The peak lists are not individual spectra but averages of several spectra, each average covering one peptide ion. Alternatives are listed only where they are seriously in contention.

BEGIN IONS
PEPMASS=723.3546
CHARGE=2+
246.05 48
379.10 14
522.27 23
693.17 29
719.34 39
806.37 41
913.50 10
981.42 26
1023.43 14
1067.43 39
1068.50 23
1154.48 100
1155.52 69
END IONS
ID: QYSSSSSGFIIGGR 90%
PTMs: none
Molecular formula: C62H96N18O22
Share of listed intensity explained: 68%
Bonds covered: 4 of 13
Order taken from the database: Q1-Y2, G8-R14
What each peak is: y7 719.34; y8 +S 806.37; y11 +SSS 1067.43; y12 +S 1154.48; b3 +QYS 379.10; y11 iso1 1068.50; y12 iso1 1155.52

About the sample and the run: The biological material was derived from Zea mays. Fragmentation technique: HCD. Low-resolution MS/MS; allow 0.5 m/z on fragment masses.